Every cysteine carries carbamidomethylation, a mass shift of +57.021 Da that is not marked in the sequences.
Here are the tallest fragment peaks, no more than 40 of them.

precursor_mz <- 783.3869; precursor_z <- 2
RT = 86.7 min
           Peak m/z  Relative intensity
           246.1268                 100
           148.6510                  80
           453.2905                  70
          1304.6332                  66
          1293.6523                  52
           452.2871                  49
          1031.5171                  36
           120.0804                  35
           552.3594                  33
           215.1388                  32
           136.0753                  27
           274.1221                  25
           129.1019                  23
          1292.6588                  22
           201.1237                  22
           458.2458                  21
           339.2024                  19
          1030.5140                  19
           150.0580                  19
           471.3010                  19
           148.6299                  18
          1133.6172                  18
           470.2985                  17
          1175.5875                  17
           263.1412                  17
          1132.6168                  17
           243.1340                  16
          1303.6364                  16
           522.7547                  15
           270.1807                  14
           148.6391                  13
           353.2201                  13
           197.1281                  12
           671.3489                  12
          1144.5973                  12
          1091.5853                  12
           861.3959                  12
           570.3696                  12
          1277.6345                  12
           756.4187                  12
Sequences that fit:
1. CISDTQRISLEIM | 0.30
Fragment assignments: 246.1268 a2; 274.1221 b2; 1292.6588 y11; 150.0580 y1; 263.1412 y2; 1303.6364 b11; 861.3959 b7

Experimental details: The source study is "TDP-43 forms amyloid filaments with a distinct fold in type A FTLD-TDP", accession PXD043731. The biological source of the sample is Homo sapiens. The study determines cryo-EM structures of assembled TDP-43 filaments from prefrontal cortex of individuals with type A FTLD-TDP. Mass spectrometry of the sarkosyl-insoluble, pronase-treated filament fraction was used to identify post-translational modifications of assembled TDP-43. The two runs are STAGE-tip fractions of chymotryptic digests; there is no control group. The peptides result from digestion with chymotrypsin. Instrument and fragmentation method: Orbitrap Eclipse, HCD.